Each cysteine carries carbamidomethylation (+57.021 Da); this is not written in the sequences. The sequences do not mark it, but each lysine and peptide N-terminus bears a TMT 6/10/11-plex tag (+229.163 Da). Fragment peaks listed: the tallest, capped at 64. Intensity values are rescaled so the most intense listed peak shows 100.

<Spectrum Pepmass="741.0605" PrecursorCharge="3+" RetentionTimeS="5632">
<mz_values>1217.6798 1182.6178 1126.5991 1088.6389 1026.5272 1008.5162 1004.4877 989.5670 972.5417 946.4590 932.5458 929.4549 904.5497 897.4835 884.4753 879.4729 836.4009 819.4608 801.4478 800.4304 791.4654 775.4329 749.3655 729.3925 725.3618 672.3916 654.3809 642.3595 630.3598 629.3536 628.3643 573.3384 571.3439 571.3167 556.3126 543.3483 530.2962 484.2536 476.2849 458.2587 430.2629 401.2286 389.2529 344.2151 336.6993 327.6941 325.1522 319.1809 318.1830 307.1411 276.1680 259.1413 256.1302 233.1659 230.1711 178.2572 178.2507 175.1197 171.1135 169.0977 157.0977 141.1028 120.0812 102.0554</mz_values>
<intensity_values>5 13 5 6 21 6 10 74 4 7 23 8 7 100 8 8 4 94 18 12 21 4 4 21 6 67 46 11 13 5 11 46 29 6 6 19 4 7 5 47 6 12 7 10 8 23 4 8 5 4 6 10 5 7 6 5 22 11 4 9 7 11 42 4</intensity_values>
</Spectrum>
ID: NNITFIGVEP(+15.99)ASCPSLTR (55%) / NNITFIGVEPASCP(+15.99)SLTR (5%)
Peak identities (best match): b5 819.4608 | b7 989.5670 | b4 672.3916 | b2 458.2587 | b4-H2O 654.3809 | y5 573.3384 | Imm-F 120.0812 | b3 571.3439 | b6 932.5458 | a5 791.4654 | a3 543.3483 | b5-H2O 801.4478 | y1 175.1197 | b1 344.2151 | y2-NH3 259.1413 | y9 1004.4877 | y3 389.2529 | a6 904.5497 | internal-GV 157.0977 | b8 1088.6389 | y5-NH3 556.3126 | a2 430.2629 | tag ion 230.1711 | y2 276.1680 | b9 1217.6798 | y4 476.2849 | internal-FIG 318.1830 | internal-IG 171.1135 | Imm-E 102.0554 | b7-NH3 972.5417

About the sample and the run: Organism: Desulfitobacterium hafniense DCB-2. The sample: strain: DCB-2; material: cells; extract: OFF-Gel peptide fraction; fraction: 08. Proteolysis: trypsin. Mass spectrometer Orbitrap Fusion Lumos, fragmentation HCD.